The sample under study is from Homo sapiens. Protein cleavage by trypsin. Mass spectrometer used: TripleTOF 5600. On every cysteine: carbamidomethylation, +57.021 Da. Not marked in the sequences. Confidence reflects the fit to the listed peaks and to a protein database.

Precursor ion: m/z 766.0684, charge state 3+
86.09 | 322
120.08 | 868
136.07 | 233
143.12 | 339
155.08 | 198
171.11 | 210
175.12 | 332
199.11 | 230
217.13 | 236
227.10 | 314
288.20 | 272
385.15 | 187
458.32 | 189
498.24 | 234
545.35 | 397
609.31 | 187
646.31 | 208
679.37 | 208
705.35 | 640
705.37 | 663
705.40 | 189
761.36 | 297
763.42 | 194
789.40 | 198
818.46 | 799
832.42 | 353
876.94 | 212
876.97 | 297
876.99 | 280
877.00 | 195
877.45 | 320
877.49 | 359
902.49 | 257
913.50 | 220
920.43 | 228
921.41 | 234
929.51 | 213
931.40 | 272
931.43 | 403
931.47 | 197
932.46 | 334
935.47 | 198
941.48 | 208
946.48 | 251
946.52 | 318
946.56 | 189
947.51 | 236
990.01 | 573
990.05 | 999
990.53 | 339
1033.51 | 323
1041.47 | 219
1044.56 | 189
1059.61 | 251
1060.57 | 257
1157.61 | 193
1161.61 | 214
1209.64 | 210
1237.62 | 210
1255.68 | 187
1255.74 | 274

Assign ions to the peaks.
imm(F): 120.08
y7: 818.46
y6: 705.37
y17^2: 990.01
y5: 545.35
a2: 143.12
y1: 175.12
imm(L/I): 86.09
y8: 946.52
y15^2: 876.97
y11: 1255.74
y2: 288.20
y9: 1059.61
b2: 171.11
a11: 1209.64
b11: 1237.62
y16^2: 941.48
y4: 458.32

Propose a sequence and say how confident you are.
GIFPEPERDPVIQICSLGLR [99%]

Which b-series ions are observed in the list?
b2 and b11.